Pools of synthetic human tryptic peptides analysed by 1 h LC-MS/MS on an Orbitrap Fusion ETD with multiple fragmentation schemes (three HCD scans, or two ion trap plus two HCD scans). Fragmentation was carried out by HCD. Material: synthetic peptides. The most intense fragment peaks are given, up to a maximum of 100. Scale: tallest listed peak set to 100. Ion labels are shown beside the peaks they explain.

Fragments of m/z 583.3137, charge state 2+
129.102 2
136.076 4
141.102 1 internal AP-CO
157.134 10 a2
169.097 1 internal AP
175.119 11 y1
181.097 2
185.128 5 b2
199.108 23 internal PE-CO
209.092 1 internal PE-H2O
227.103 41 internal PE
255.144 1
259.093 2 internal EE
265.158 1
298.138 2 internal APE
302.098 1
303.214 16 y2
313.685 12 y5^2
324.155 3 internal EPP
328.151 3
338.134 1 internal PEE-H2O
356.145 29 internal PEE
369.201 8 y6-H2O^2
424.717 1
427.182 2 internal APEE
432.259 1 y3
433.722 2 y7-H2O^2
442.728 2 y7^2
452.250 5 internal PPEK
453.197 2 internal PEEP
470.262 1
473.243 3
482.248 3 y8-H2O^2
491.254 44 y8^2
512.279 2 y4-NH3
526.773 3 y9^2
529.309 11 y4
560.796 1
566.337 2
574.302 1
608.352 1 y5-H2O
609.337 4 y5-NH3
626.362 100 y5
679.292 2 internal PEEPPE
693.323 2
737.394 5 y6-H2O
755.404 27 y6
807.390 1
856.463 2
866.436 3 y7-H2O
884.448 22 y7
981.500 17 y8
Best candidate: LAPEEPPEKR
Certainty: firm
PTMs: none | Molecular formula: C51H84N14O17 | Explained intensity: 94% | Measured neutral mass: 1164.613 Da | Order not shown by the fragments: none